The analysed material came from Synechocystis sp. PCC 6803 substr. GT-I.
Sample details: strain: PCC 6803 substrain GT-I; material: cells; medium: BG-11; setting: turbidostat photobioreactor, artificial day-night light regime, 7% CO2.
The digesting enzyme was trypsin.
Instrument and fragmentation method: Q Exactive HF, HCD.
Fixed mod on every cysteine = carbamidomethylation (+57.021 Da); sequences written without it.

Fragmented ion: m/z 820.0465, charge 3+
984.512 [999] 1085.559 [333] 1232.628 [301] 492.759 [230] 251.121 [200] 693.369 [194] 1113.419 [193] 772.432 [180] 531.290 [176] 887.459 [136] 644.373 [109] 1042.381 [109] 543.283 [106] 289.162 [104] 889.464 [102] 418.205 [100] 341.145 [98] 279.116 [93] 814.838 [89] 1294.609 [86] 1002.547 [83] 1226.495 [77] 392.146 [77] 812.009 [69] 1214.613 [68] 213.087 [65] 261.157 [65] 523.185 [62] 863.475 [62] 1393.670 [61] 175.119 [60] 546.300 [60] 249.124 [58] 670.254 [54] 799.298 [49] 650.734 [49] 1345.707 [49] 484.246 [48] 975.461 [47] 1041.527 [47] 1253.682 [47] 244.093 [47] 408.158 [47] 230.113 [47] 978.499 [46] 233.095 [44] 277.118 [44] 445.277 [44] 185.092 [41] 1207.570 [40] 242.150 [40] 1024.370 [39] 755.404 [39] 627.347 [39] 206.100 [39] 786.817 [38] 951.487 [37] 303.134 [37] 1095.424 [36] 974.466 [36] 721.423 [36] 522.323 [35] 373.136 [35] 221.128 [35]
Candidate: MFEDFEQDALFTPDQLLENR (confidence 99%)
Theoretical neutral mass: 2457.1158 Da; Explained intensity: 74%; Cleavages seen: 17 of 19; Protein match: Slr0650 protein (slr0650, Q55730); Location: 1-20
Fragment ions: 984.512: y8, 1085.559: y9, 1232.628: y10, 492.759: y8++, 251.121: a2, 1113.419: b9, 772.432: y6, 531.290: y4, 887.459: y7, 644.373: y5, 1042.381: b8, 543.283: y9++, 289.162: y2, 418.205: y3, 341.145: int. PDQ, 279.116: b2, 1226.495: b10, 392.146: int. FED, 1214.613: y10-H2O, 213.087: int. PD, 523.185: b4, 175.119: y1, 249.124: int. FT, 670.254: b5, 799.298: b6, 1345.707: y11, 484.246: y8-NH3++, 244.093: int. QD, 408.158: b3, 277.118: int. FE, 185.092: int. PD-CO, 242.150: int. QL, 1024.370: b8-H2O, 755.404: y6-NH3, 627.347: y5-NH3, 373.136: int. EQD, 221.128: int. FT-CO
Probable second peptide in the scan: GILQENPGAAYEVILDETVALNK (3+), giving 261.157: y2, 445.277: y4, 889.464: y8, 951.487: b10, 1002.547: y9